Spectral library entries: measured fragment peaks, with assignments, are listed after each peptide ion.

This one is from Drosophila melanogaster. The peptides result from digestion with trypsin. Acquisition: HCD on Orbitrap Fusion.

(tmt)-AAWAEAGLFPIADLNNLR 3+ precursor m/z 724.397
- 120.081 | 100 <imm F>
- 121.065 | 8
- 133.086 | 25
- 136.076 | 20
- 143.118 | 6
- 175.119 | 13 <y1>
- 177.112 | 6
- 183.149 | 23 <internal-PI-28>
- 211.144 | 7 <internal-PI>
- 227.963 | 16
- 230.170 | 20 <tag ion>
- 247.205 | 8
- 291.231 | 10
- 292.235 | 10
- 372.245 | 12 <b2>
- 376.276 | 14
- 379.705 | 9
- 397.207 | 6 <internal-PIAD>
- 478.286 | 6
- 505.318 | 8
- 558.323 | 13 <b3>
- 599.427 | 8
- 628.388 | 6
- 629.367 | 36 <b4>
- 706.394 | 6
- 730.411 | 5 <a5>
- 758.403 | 32 <b5>
- 803.398 | 6
- 815.437 | 18 <y7>
- 829.440 | 15 <b6>
- 886.461 | 62 <b7>
- 928.520 | 13 <y8>
- 971.547 | 5 <a8>
- 999.546 | 11 <b8>
- 1025.574 | 41 <y9>
- 1046.530 | 6
- 1083.521 | 5
- 1491.225 | 5
- 1555.334 | 5
- 1853.672 | 5
How sure: confident, 99%

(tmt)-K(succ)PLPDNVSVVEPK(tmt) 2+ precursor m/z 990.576
- 230.170 | 45 <tag ion>
- 327.129 | 15 <internal-PDN>
- 330.269 | 4
- 376.275 | 9 <y1>
- 398.203 | 5
- 426.198 | 10 <internal-PDNV>
- 430.286 | 5 <a1>
- 455.318 | 6 <y2-18>
- 458.281 | 84 <b1>
- 473.328 | 100 <y2>
- 495.219 | 5
- 547.307 | 4 <b7^2>
- 555.333 | 9 <b2>
- 568.401 | 8
- 584.360 | 11 <y3-18>
- 594.286 | 5
- 602.370 | 19 <y3>
- 636.335 | 4 <internal-PLPDNV>
- 640.423 | 17 <a3>
- 668.417 | 35 <b3>
- 701.439 | 14 <y4>
- 780.482 | 4
- 800.506 | 6 <y5>
- 880.497 | 14 <b5>
- 887.539 | 14 <y6>
- 940.565 | 17
- 986.607 | 3 <y7>
- 994.539 | 10 <b6>
- 1093.607 | 6 <b7>
- 1100.650 | 7 <y8>
- 1162.629 | 4 <b8-18>
- 1180.638 | 8 <b8>
- 1251.714 | 4 <a9>
- 1261.697 | 3 <b9-18>
- 1279.705 | 8 <b9>
- 1312.729 | 18 <y10>
- 1378.774 | 6 <b10>
- 1507.819 | 8 <b11>
- 1522.866 | 10 <y12>
- 1822.015 | 5
How sure: probable, 90%

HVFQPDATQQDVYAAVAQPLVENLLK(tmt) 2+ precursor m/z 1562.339
- 110.071 | 69 <imm H>
- 124.957 | 18
- 138.055 | 17
- 173.712 | 16
- 209.140 | 73 <a2>
- 227.963 | 67
- 230.170 | 44 <tag ion>
- 237.134 | 93 <b2>
- 313.051 | 15
- 366.192 | 46 <b3-18>
- 376.276 | 46 <y1>
- 384.203 | 20 <b3>
- 385.174 | 15 <internal-PDAT>
- 400.260 | 15
- 415.249 | 21
- 461.226 | 20
- 489.360 | 42 <y2>
- 512.262 | 60 <b4>
- 528.334 | 19
- 596.688 | 16
- 641.419 | 21
- 716.487 | 39 <y4>
- 738.306 | 16
- 756.316 | 29
- 779.847 | 16
- 845.531 | 41 <y5>
- 854.214 | 15
- 944.600 | 26 <y6>
- 986.538 | 27
- 1102.055 | 17
- 1154.736 | 100 <y8>
- 1221.921 | 14
- 1267.564 | 31 <b11>
- 1353.828 | 19 <y10>
- 1452.901 | 24 <y11>
- 1594.957 | 20
- 1701.914 | 22
- 1806.880 | 18
- 2571.524 | 17
- 3184.219 | 18
How sure: confident, 99%

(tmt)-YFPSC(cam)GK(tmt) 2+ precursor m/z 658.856
- 110.071 | 7
- 120.081 | 8 <imm F>
- 158.092 | 4
- 173.150 | 5
- 175.119 | 6
- 176.159 | 8
- 186.152 | 6
- 188.159 | 9
- 227.955 | 7
- 227.965 | 8
- 229.186 | 4
- 230.169 | 100 <tag ion>
- 248.180 | 6
- 365.238 | 33 <a1>
- 376.276 | 10 <y1>
- 380.246 | 13
- 389.210 | 5 <y5^2>
- 393.233 | 60 <b1>
- 433.297 | 13 <y2>
- 486.319 | 4
- 512.307 | 20 <a2>
- 529.837 | 4
- 540.302 | 36 <b2>
- 593.329 | 12 <y3>
- 607.881 | 4
- 619.288 | 7
- 672.325 | 4
- 680.358 | 16 <y4>
- 724.389 | 5 <b4>
- 777.412 | 84 <y5>
- 817.416 | 5
- 856.426 | 5
- 924.480 | 37 <y6>
- 1003.516 | 5
- 1087.542 | 11
- 1095.880 | 4
- 1158.580 | 23
- 1159.579 | 30
- 1161.592 | 14
- 1162.589 | 15
How sure: confident, 99%